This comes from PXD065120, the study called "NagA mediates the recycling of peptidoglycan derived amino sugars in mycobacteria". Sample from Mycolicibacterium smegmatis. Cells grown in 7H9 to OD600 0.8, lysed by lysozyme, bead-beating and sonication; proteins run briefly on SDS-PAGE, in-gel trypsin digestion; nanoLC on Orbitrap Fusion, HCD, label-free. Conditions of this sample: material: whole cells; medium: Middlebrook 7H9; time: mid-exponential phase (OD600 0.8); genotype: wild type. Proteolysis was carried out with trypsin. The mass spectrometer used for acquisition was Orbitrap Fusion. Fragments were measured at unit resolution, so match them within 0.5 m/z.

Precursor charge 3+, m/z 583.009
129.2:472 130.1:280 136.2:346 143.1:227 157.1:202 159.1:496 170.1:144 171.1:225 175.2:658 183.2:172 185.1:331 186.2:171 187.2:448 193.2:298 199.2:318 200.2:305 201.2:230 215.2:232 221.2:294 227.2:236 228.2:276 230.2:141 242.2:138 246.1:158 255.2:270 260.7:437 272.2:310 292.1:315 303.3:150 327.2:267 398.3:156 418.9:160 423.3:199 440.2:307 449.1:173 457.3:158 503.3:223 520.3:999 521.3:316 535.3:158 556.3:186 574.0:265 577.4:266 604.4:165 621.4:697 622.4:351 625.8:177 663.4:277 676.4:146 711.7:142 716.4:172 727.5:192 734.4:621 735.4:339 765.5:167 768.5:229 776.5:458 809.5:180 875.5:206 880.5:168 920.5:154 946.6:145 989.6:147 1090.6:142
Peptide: TKNLVLGTSVLTPTFR
Match confidence: high, 99%
Molecular formula: C79H135N21O23
Monoisotopic mass: 1746.0040 Da
From protein: F420-dependent glucose-6-phosphate dehydrogenase (fgd, A0QQJ4)
Protein positions: 65-80
Protein's organism: Mycolicibacterium smegmatis
Order not shown by the fragments: T1-K2, N3-L4, L6-T8, S9-V10, T14-F15
Assignments: 157.1: y1-H2O | 175.2: y1 | 230.2: b2 | 260.7: y4²⁺ | 327.2: b3-NH3 | 423.3: y3 | 457.3: b4 | 503.3: y4-NH3 | 520.3: y4 | 521.3: y4 iso1 | 556.3: b5 | 604.4: y5-NH3 | 621.4: y5 | 622.4: y5 iso1 | 716.4: y6-H2O | 734.4: y6 | 735.4: y6 iso1 | 809.5: b8-H2O | 920.5: y8